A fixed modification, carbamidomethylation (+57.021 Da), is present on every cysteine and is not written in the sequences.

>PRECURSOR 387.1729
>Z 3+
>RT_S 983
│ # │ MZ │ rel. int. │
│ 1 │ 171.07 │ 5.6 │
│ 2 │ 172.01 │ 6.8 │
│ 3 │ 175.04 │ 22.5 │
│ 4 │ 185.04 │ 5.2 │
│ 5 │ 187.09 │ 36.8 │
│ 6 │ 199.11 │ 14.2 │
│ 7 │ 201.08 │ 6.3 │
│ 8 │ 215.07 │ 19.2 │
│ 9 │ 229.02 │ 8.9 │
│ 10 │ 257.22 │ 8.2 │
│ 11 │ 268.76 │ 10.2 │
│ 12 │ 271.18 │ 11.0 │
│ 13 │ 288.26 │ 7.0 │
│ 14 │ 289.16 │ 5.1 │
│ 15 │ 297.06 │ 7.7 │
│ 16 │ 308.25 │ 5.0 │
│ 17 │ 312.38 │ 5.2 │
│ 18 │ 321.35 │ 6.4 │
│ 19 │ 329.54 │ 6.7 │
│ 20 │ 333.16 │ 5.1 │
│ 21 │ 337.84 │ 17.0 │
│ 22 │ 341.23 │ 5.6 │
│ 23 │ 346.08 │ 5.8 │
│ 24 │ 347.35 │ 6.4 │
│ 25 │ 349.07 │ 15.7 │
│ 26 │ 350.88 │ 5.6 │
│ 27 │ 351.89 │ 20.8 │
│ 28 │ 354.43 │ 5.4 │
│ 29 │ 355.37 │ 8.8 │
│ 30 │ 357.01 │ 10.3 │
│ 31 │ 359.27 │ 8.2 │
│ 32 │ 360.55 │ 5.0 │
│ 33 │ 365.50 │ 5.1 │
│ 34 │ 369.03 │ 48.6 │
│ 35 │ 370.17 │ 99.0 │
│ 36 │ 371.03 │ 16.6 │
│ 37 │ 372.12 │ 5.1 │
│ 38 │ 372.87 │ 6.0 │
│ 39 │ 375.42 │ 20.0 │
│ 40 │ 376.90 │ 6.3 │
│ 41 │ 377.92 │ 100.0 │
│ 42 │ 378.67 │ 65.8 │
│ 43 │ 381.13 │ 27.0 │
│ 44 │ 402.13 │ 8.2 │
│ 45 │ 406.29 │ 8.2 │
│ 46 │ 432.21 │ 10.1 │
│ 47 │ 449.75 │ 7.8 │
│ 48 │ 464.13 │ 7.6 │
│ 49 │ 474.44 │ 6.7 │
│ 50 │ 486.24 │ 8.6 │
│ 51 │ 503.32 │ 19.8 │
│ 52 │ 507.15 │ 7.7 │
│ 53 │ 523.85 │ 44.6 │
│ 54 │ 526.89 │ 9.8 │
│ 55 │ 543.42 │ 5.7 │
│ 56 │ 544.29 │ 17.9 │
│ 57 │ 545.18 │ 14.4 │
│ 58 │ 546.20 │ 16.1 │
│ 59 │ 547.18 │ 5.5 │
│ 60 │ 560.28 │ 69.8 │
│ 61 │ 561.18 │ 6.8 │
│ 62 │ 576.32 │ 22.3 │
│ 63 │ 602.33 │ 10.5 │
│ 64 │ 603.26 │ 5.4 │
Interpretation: LGHIDCDSDK [0.99]
Calculated monoisotopic mass: 1158.4975 Da
Error: -0.6 ppm
Intensity explained: 19%
Bond coverage: 7 of 9
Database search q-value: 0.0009
Neutral mass: 1158.497 Da
Order not shown by the fragments: S8-K10
Ion assignments:
171.07,b2
268.76,b5++
308.25,b3
349.07,y3
370.17,y6++
406.29,b7++
464.13,y4
523.85,y9++

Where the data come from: Enzyme used for proteolysis: trypsin. Fragmentation = CID. Expect fragment mass errors of up to 0.5 m/z.